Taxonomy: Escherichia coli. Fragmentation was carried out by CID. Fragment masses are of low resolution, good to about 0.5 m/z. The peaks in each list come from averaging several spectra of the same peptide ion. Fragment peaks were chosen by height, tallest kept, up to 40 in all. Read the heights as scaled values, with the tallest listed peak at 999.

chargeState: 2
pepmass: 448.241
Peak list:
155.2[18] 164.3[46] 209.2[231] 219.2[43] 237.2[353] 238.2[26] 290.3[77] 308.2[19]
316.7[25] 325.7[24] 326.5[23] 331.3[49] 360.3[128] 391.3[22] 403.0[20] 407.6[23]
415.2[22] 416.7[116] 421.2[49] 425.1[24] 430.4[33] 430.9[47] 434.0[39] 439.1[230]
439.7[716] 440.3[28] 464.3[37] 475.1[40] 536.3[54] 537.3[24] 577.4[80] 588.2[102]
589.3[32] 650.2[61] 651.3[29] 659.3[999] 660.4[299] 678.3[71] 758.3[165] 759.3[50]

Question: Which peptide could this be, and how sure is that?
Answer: HVALDNAR (confident)

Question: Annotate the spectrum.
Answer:
ion	m/z
a2	209.2
b2-H2O	219.2
b2	237.2
b3	308.2
y3	360.3
b4	421.2
prec-H2O 2+	439.1
y4	475.1
b5	536.3
b5 isotope	537.3
y5	588.2
y5 isotope	589.3
b6	650.2
b6 isotope	651.3
y6	659.3
y6 isotope	660.4
y7	758.3
y7 isotope	759.3

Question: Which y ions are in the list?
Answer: y3, y4, y5, y6 and y7.

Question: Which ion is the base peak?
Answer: Ion y6 is the peak at m/z 659.3: the last 6 residues (ALDNAR), charge 1+.